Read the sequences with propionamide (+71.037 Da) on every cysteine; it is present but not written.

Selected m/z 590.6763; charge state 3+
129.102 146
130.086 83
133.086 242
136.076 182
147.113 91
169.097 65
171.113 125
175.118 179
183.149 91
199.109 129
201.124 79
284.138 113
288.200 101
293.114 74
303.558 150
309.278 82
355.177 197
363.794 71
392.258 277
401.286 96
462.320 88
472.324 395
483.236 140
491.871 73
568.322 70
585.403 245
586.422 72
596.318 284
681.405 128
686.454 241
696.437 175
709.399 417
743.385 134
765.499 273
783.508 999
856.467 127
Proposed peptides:
#1 LPWAQLFMPTIALLR (confident)
Modified residues: none
Mass error: +0.5 ppm
Explained intensity: 74%
Bonds covered: 10 of 14
Fragment matches:
171.113: PT-CO internal
175.118: y1
183.149: a2
199.109: PT internal
284.138: PW internal
288.200: y2
355.177: PWA internal
392.258: y7 2+
401.286: y3
472.324: y4
483.236: PWAQ internal
568.322: a5
585.403: y5
596.318: b5
681.405: a6
686.454: y6
709.399: b6
743.385: PWAQLF internal
765.499: y7-H2O
783.508: y7
856.467: b7

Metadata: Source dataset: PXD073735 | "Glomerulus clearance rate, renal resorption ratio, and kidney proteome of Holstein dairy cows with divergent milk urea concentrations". Sample source (organism): Bos taurus. Conditions of this sample: strain: German Holstein; material: kidney cortex and medulla; medium: total mixed ration, 15% crude protein. Proteins were digested with trypsin. Acquisition was done on Q Exactive HF.